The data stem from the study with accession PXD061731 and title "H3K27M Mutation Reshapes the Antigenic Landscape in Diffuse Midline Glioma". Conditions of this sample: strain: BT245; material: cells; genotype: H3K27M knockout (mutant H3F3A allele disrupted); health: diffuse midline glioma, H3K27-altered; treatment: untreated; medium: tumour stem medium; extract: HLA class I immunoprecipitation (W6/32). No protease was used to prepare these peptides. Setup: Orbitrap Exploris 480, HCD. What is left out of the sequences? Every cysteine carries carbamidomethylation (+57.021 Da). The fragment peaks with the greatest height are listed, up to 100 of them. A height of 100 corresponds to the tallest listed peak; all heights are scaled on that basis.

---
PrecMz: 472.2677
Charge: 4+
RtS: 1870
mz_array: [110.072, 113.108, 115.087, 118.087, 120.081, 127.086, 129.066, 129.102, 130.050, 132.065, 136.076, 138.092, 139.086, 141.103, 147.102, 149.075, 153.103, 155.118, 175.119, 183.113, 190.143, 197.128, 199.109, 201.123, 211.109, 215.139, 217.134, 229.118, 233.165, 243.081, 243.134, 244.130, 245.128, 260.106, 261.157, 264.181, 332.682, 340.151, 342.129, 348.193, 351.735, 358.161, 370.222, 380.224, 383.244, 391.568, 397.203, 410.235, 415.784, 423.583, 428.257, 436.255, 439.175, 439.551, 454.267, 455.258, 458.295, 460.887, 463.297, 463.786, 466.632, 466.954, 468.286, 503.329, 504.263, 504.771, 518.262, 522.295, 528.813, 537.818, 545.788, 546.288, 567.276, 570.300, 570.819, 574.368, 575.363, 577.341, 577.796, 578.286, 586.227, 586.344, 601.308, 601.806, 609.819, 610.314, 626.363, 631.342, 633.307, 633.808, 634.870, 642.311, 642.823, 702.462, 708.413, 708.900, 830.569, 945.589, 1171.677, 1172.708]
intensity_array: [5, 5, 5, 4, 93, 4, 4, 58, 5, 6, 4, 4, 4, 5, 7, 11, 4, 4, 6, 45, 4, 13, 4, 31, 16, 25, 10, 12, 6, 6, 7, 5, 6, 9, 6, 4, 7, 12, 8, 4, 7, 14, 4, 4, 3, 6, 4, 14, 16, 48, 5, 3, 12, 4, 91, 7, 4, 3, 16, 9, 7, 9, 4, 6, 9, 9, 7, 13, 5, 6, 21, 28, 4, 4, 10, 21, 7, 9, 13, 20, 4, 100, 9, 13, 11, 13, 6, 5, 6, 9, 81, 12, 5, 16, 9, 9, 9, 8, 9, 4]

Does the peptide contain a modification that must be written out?
No, none to report.

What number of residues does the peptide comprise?
The peptide has 16 residues.

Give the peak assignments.
mz,ion
120.081,F immonium
129.102,y1-H2O
201.123,a2
211.109,b2-H2O
215.139,internal EI-CO
217.134,internal FP-CO
229.118,b2
243.134,internal EI
244.130,internal DK
245.128,internal FP
340.151,b3-H2O
342.129,internal PED
351.735,y6++
358.161,b3
415.784,y7++
423.583,y11+++
503.329,y4
528.813,y9-H2O++
537.818,y9++
567.276,internal PPEDK
574.368,y5
577.341,y10-H2O++
586.344,y10++
626.363,y11-NH3++
634.870,y11++
702.462,y6
945.589,y8
1171.677,y10

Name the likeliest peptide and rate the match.
1. EVEIFPPEDKKAIRSK (99%)